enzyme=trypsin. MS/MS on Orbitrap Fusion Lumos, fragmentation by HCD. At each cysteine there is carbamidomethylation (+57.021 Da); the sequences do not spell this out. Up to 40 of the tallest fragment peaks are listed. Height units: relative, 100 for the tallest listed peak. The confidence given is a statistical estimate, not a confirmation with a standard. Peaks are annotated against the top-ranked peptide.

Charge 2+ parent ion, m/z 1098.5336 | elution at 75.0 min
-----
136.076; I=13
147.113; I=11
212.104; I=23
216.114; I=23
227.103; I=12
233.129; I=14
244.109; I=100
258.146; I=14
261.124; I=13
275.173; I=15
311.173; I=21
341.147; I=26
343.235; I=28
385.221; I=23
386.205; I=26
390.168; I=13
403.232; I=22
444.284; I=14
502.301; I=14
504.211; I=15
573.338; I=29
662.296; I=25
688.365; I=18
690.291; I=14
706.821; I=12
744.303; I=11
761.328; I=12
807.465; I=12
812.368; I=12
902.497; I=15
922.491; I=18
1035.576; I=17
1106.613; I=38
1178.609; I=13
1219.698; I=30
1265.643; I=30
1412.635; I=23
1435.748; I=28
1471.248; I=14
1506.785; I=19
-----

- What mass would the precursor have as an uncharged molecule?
  2195.053 Da, i.e. (m/z − 1.00728) × 2.

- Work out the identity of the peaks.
  136.08 -> immonium Y, 147.11 -> y1, 227.10 -> int PE, 233.13 -> a2, 258.15 -> y2-NH3, 261.12 -> b2, 275.17 -> y2, 341.15 -> int PEN, 385.22 -> y3-H2O, 386.21 -> y3-NH3, 390.17 -> b3, 403.23 -> y3, 502.30 -> y4, 504.21 -> b4, 573.34 -> y5, 662.30 -> a5, 688.37 -> y6, 690.29 -> b5, 744.30 -> b6-NH3, 761.33 -> b6, 902.50 -> y8, 1178.61 -> y10, 1265.64 -> y11, 1435.75 -> y13, 1506.79 -> y14

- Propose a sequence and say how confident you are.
  YPENWAGLSFETLDAVQQK
Estimated probability: 99%

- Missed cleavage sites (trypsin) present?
  No missed sites.